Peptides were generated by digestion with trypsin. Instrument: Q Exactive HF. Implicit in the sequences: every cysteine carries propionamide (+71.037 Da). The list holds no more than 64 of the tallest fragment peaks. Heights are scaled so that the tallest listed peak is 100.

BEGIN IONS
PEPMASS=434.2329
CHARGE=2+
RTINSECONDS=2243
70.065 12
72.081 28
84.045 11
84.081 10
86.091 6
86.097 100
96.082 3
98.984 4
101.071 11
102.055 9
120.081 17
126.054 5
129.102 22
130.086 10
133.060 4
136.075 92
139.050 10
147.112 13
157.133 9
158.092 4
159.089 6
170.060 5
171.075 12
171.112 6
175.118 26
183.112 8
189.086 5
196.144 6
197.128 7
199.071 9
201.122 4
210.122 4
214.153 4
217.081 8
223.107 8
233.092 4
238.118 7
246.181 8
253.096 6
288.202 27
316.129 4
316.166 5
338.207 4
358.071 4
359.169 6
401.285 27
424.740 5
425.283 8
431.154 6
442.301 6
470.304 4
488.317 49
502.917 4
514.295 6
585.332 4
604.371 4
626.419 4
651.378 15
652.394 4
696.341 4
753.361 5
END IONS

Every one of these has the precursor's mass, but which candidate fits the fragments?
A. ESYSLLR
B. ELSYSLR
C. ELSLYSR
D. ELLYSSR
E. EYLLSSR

The answer is A. Matched ions (b and y): 6 for A, 2 for B, 1 for C, 1 for D and 1 for E.

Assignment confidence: high
What each peak is: y(1)+ 175.118, y(2)+ 288.202, y(3)+ 401.285, y(4)+ 488.317, y(5)+ 651.378, b(2)+ 217.081, y(1)-NH3+ 158.092, y(4)-H2O+ 470.304, b(2)-H2O+ 199.071, a(1)+ 102.055, a(2)+ 189.086, internal SL-H2O 183.112, internal SL 201.122, Imm-E-H2O 84.045, Imm-L/I 86.097, Imm-Y 136.075